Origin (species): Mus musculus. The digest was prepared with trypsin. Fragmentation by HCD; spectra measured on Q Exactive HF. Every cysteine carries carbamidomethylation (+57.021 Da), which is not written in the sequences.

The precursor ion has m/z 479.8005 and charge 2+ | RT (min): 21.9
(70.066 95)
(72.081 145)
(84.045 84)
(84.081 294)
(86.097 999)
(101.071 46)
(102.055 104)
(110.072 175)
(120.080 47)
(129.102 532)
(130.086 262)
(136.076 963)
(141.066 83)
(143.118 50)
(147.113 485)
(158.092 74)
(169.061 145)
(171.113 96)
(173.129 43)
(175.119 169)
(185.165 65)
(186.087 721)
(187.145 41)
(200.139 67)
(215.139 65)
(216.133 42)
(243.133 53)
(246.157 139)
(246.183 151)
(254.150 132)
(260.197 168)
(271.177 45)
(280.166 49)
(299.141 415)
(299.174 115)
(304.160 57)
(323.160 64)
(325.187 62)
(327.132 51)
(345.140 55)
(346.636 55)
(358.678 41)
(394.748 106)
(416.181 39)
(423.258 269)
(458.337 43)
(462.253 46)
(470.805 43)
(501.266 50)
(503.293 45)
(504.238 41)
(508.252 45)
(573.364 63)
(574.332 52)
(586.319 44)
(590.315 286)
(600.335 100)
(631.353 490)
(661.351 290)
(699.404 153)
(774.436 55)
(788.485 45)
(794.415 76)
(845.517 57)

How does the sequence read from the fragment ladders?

The 2+ precursor at m/z 479.8005 corresponds to a neutral mass of 957.586 Da.

Here is the y series, read from the C-terminus and starting from water plus a proton (19.018):
y1 147.113: +128.095 = K
y2 260.197: +113.084 = L/I
y4 458.337: +198.140 = a gap consistent with V + V
y5 573.364: +115.027 = D
y7 788.485: +215.121 = a gap, perhaps K + S
y8 845.517: +57.032 = G
Gap between the last y ion and the whole peptide (MH+): 113.08 = L/I

b series (read from the N-terminus; start 1.007, a proton):
b2 171.113: +170.106 = a gap, perhaps A + V, or G + L/I
b? 501.266: +330.153 = residues not identified by this step
b? 600.335: +99.069 = V
b? 699.404: +99.069 = V
End of the b ladder to MH+ - H2O: 241.18 = a gap, perhaps K + L/I

Reading, N- to C-terminus: LG[gap 215.121]DVVLK (unresolved stretches are given as masses). Any L could be I.

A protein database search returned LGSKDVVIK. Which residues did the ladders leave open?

215.121 = SK (calculated 215.127)
The whole peptide comes to 957.586 Da, against 957.586 measured.

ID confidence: confident, 99%
Ions assigned:
imm V 72.081
imm K-NH3 84.081
imm L/I 86.097
y1-H2O 129.102
y1-NH3 130.086
a2 143.118
y1 147.113
b2 171.113
y2 260.197
y7++ 394.748
y8++ 423.258
y4 458.337
b5 501.266
y5 573.364
b6 600.335
b7 699.404
y7 788.485
y8 845.517
Probably co-isolated: ANIAGATDVK/2 at m/z 480.26, with b2 186.087, y2 246.183, b3 299.174, y4 462.253, y6 590.315, y7 661.351, y8 774.436